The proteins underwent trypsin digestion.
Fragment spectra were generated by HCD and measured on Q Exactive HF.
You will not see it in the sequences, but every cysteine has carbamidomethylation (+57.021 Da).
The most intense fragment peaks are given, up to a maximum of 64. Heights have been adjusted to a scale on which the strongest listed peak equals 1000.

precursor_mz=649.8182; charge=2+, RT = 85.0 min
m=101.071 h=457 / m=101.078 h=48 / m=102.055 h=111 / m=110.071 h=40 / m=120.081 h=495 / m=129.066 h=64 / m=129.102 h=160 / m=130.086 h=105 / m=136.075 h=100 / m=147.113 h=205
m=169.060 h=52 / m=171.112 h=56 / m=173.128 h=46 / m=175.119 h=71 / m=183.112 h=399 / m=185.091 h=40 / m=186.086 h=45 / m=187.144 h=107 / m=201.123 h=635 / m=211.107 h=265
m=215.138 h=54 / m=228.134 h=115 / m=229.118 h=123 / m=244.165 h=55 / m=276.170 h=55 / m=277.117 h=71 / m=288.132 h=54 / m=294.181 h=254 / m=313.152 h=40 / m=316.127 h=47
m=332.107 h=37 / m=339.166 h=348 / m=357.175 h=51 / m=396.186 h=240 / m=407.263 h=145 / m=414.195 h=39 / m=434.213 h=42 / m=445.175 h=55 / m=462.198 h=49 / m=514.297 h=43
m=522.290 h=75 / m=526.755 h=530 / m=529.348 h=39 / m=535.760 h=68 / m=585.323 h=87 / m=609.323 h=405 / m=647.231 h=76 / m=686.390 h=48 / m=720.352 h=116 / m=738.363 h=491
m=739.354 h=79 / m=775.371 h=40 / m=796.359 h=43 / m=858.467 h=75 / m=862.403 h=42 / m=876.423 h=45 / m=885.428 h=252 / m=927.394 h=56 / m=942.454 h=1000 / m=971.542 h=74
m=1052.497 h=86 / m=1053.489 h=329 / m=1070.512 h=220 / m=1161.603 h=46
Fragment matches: 147.113 -> y1, 294.181 -> y2, 407.263 -> y3, 522.290 -> y4, 609.323 -> y5, 738.363 -> y6, 885.428 -> y7, 942.454 -> y8, 1070.512 -> y9, 535.760 -> y9^2+, 229.118 -> b2, 357.175 -> b3, 414.195 -> b4, 129.102 -> y1-H2O, 130.086 -> y1-NH3, 276.170 -> y2-H2O, 720.352 -> y6-H2O, 434.213 -> y7-H2O^2+, 1052.497 -> y9-H2O, 1053.489 -> y9-NH3, 526.755 -> y9-H2O^2+, 211.107 -> b2-H2O, 339.166 -> b3-H2O, 396.186 -> b4-H2O, 102.055 -> a1, 201.123 -> a2, 186.086 -> int. QG, 228.134 -> int. VQ, 277.117 -> int. FE, 332.107 -> int. ESD, 462.198 -> int. QGFE, 101.071 -> Imm-Q, 120.081 -> Imm-F
Possible peptides:
- EVQGFESDLFK - high, 99%
Mods: none
Formula: C59H87N13O20
Calculated mass: 1297.6190 Da
Precursor error: +2.2 ppm
Backbone bonds with an ion: 9 of 10
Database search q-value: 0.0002
Residues the ladder does not order: E1-V2